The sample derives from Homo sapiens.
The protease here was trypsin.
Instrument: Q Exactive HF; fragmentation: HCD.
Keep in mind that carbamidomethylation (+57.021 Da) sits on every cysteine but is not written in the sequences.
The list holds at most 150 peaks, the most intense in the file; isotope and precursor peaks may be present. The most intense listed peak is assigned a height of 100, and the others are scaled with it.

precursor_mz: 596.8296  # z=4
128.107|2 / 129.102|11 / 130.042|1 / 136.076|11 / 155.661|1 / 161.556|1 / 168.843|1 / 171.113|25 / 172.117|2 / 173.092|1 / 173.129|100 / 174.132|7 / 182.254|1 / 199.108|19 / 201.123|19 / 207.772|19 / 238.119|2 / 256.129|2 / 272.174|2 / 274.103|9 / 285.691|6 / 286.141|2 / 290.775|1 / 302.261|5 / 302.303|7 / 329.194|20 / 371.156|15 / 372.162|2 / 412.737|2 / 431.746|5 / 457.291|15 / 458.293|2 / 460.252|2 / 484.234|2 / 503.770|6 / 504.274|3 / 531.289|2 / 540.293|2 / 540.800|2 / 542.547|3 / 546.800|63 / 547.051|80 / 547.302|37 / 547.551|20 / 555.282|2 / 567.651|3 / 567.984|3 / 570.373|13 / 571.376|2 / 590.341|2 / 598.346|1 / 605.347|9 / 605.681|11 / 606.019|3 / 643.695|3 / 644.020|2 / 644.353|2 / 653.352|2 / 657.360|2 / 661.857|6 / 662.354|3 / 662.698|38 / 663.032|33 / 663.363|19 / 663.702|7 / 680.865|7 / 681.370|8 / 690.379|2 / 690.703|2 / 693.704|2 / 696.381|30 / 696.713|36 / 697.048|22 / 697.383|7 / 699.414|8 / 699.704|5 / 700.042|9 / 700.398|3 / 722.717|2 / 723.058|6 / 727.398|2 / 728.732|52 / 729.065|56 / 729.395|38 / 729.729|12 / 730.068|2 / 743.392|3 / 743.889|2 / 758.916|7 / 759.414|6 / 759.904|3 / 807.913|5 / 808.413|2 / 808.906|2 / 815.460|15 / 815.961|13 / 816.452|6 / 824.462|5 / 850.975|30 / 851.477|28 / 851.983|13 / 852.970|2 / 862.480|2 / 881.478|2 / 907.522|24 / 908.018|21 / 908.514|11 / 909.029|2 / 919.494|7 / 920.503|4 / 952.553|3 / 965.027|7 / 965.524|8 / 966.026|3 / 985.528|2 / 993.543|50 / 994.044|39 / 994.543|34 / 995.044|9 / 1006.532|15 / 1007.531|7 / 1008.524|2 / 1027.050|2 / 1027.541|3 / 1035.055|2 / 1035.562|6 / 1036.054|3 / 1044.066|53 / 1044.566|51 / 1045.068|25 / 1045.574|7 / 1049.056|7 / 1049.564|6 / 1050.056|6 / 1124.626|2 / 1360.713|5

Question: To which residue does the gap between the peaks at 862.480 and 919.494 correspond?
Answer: Taking the difference yields 57.014, in agreement with glycine (G), residue mass 57.021.

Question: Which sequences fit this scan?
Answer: TVPTGDLALRPGTVSGYEIKGPR 99%

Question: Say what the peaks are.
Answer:
y2: 272.17
y3: 329.19
y4: 457.29
y5: 570.37
y5++: 285.69
y6: 699.41
y7: 862.48
y7++: 431.75
y8: 919.49
y8++: 460.25
y9: 1006.53
y9++: 503.77
y13: 1360.71
y13++: 680.87
y14++: 758.92
y15++: 815.46
y16++: 850.98
y16+++: 567.65
y17++: 907.52
y17+++: 605.35
y18++: 965.03
y18+++: 643.70
y19++: 993.54
y19+++: 662.70
y20++: 1044.07
y20+++: 696.38
y21+++: 728.73
y21++++: 546.80
b2: 201.12
y20-H2O++: 1035.06
y20-NH3++: 1035.56
b14-NH3++: 681.37
a2: 173.13
int PT-CO: 171.11
int PT: 199.11
int PTG-H2O: 238.12
int PTG: 256.13
int TGD: 274.10
int GDL: 286.14
int PTGD: 371.16
immonium Y: 136.08
int PT-CO 13C: 172.12
a2 13C: 174.13
int PTGD 13C: 372.16
y4 13C: 458.29
y9++ 13C: 504.27
y21++++ 13C: 547.05
y21++++ 13C2: 547.30
y21++++ 13C3: 547.55
y16+++ 13C: 567.98
y5 13C: 571.38
y17+++ 13C: 605.68
y17+++ 13C2: 606.02
y19+++ 13C: 663.03
y19+++ 13C2: 663.36
y19+++ 13C3: 663.70
y20+++ 13C: 696.71
y20+++ 13C2: 697.05
y20+++ 13C3: 697.38
y21+++ 13C: 729.07
y21+++ 13C2: 729.40
y21+++ 13C3: 729.73
y14++ 13C: 759.41
y15++ 13C: 815.96
y16++ 13C: 851.48
y16++ 13C2: 851.98
y17++ 13C: 908.02
y17++ 13C2: 908.51
y8 13C: 920.50
y18++ 13C: 965.52
y18++ 13C2: 966.03
y19++ 13C: 994.04
y19++ 13C2: 994.54
y19++ 13C3: 995.04
y9 13C: 1007.53
y20++ 13C: 1044.57
y20++ 13C2: 1045.07
y20++ 13C3: 1045.57